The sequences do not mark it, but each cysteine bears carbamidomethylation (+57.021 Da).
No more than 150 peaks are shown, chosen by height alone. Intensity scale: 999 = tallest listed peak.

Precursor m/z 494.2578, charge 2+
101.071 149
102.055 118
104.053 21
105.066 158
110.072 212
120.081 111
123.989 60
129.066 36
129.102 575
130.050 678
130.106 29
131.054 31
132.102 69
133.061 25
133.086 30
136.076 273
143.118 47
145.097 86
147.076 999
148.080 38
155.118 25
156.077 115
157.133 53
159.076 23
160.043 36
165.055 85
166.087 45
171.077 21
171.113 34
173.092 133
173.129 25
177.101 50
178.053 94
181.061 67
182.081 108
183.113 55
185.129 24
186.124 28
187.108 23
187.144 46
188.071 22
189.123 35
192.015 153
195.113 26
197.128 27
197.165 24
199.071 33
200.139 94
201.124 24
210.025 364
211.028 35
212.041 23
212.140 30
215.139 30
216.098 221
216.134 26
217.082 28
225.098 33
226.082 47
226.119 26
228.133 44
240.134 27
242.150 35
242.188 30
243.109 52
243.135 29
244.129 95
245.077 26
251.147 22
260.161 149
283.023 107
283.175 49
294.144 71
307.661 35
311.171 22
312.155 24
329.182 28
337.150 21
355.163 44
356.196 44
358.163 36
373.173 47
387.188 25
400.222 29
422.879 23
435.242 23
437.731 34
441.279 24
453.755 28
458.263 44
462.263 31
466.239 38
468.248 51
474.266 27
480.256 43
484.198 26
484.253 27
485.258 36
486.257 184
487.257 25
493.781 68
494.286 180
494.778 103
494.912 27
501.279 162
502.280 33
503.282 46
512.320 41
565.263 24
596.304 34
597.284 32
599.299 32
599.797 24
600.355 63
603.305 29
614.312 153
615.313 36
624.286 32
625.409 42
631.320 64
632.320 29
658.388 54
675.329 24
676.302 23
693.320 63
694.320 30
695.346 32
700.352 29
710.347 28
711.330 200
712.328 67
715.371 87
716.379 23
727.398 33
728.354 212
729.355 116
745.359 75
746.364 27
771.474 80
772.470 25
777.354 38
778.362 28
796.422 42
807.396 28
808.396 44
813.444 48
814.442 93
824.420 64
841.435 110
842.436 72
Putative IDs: {"KDEIQNIQ": 0.99}
PTMs: none; Bond coverage: 6 of 7; Residues whose order the peaks leave open: K1-D2
Interpreted peaks: 101.071 -> imm(Q); 102.055 -> imm(E); 129.066 -> y1-H2O; 130.050 -> y1-NH3; 131.054 -> y1-NH3 M+1; 147.076 -> y1; 148.080 -> y1 M+1; 216.134 -> a2; 226.119 -> b2-H2O; 242.150 -> y2-H2O; 243.135 -> y2-NH3; 244.129 -> b2; 260.161 -> y2; 307.661 -> b5^2+; 355.163 -> b3-H2O; 358.163 -> internal DEI; 373.173 -> b3; 458.263 -> a4; 468.248 -> b4-H2O; 484.253 -> y4-H2O; 485.258 -> precursor-H2O^2+; 486.257 -> b4; 487.257 -> b4 M+1; 596.304 -> b5-H2O; 597.284 -> b5-NH3; 614.312 -> b5; 615.313 -> b5 M+1; 710.347 -> b6-H2O; 711.330 -> b6-NH3; 712.328 -> b6-NH3 M+1; 728.354 -> b6; 729.355 -> b6 M+1; 813.444 -> a7; 824.420 -> b7-NH3; 841.435 -> b7; 842.436 -> b7 M+1

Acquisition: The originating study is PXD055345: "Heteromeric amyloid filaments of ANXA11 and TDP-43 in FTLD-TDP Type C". The material is from Homo sapiens. Sample details: material: prefrontal cortex, sarkosyl-insoluble filament extract; clinical group: FTLD-TDP type C; extract: sarkosyl-insoluble, chymotrypsin digest; fraction: 1. The protease used was chymotrypsin. Instrument used: Q Exactive Plus. Fragmentation used: HCD.